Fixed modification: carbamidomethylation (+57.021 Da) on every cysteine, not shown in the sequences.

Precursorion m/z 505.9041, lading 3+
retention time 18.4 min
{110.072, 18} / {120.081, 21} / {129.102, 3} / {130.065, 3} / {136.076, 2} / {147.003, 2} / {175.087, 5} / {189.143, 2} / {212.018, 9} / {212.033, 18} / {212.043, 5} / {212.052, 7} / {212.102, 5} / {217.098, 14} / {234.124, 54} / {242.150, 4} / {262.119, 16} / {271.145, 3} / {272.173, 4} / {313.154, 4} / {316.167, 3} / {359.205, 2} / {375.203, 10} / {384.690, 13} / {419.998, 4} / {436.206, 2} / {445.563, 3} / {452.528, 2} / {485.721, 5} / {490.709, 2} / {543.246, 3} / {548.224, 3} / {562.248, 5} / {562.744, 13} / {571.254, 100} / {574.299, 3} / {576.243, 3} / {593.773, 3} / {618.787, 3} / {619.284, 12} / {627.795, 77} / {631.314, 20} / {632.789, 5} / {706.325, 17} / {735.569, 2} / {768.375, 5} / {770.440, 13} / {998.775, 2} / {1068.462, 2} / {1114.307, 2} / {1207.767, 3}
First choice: NFIGNSN(+0.98)HGSQSPR
How sure: 0.95
Modified residues: deamidation on N7 | Chemical formula: C62H94N22O23 | Calculated monoisotopic mass: 1514.6862 Da | Error: +2.8 ppm | Backbone bonds with an ion: 8 of 13 | Taxon: Homo sapiens | Observed mass: 1514.690 Da | Residues whose order the peaks leave open: N1-F2, G4-N5, S6-N7, S10-Q11, P13-R14
Peak assignments:
{110.072, 18} <immonium H> / {120.081, 21} <immonium F> / {129.102, 3} <unknown> / {130.065, 3} <unknown> / {136.076, 2} <unknown> / {147.003, 2} <unknown> / {175.087, 5} <unknown> / {189.143, 2} <unknown> / {212.018, 9} <unknown> / {212.033, 18} <unknown> / {212.043, 5} <unknown> / {212.052, 7} <unknown> / {212.102, 5} <unknown> / {217.098, 14} <unknown> / {234.124, 54} <a2> / {242.150, 4} <unknown> / {262.119, 16} <b2> / {271.145, 3} <unknown> / {272.173, 4} <y2> / {313.154, 4} <unknown> / {316.167, 3} <unknown> / {359.205, 2} <y3> / {375.203, 10} <b3> / {384.690, 13} <y7 2+> / {419.998, 4} <unknown> / {436.206, 2} <unknown> / {445.563, 3} <unknown> / {452.528, 2} <unknown> / {485.721, 5} <y9 2+> / {490.709, 2} <unknown> / {543.246, 3} <unknown> / {548.224, 3} <unknown> / {562.248, 5} <y11-H2O 2+> / {562.744, 13} <y11-NH3 2+> / {571.254, 100} <y11 2+> / {574.299, 3} <y5> / {576.243, 3} <unknown> / {593.773, 3} <unknown> / {618.787, 3} <y12-H2O 2+> / {619.284, 12} <y12-NH3 2+> / {627.795, 77} <y12 2+> / {631.314, 20} <y6> / {632.789, 5} <unknown> / {706.325, 17} <unknown> / {735.569, 2} <unknown> / {768.375, 5} <y7> / {770.440, 13} <unknown> / {998.775, 2} <unknown> / {1068.462, 2} <unknown> / {1114.307, 2} <unknown> / {1207.767, 3} <unknown>

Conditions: The specimen is from Homo sapiens. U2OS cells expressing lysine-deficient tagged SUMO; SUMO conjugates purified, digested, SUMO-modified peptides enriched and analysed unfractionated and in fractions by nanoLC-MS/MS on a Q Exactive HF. Conditions of this sample: strain: U2OS; material: cells; method: Q Exactive HF; fraction: F3. Protein digestion was performed with trypsin. MS2 fragmentation method: HCD.